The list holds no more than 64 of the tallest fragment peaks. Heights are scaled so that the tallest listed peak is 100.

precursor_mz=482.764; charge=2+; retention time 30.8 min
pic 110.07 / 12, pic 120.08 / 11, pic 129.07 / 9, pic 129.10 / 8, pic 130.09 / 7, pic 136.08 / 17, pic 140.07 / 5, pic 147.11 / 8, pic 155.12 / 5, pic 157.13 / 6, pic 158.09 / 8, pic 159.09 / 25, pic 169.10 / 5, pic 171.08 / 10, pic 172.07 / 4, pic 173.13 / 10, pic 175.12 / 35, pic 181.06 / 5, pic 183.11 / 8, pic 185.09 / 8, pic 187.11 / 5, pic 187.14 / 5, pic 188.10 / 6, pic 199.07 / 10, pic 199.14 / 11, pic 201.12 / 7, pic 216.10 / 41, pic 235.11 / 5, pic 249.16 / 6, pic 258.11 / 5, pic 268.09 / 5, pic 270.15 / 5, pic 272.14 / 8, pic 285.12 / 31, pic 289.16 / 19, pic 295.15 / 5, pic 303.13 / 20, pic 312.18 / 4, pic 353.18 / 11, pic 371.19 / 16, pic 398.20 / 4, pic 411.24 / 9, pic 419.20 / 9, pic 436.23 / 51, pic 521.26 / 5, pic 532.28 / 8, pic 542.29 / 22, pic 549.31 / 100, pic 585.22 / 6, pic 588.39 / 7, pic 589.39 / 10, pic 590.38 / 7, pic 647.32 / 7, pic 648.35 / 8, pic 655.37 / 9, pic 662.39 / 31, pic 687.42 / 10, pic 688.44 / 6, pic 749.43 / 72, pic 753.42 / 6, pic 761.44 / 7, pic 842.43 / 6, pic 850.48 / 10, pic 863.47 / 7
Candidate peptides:
  TNSILFGGR, 99%
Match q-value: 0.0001
Ions assigned:
mz,ion
120.08,immonium F
158.09,y1-NH3
173.13,int SI-CO
175.12,y1
183.11,int SI-H2O
188.10,a2
199.07,b2-NH3
201.12,int SI
216.10,b2
272.14,y3-NH3
285.12,b3-H2O
289.16,y3
303.13,b3
398.20,b4-H2O
419.20,y4-NH3
436.23,y4
532.28,y5-NH3
549.31,y5
662.39,y6
749.43,y7
863.47,y8

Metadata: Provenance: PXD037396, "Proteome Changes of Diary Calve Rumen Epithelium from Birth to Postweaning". Sample origin: Bos taurus. The sample: strain: Holstein; material: rumen epithelium. Digestion enzyme: trypsin. Recorded with HCD fragmentation (instrument: Q Exactive HF).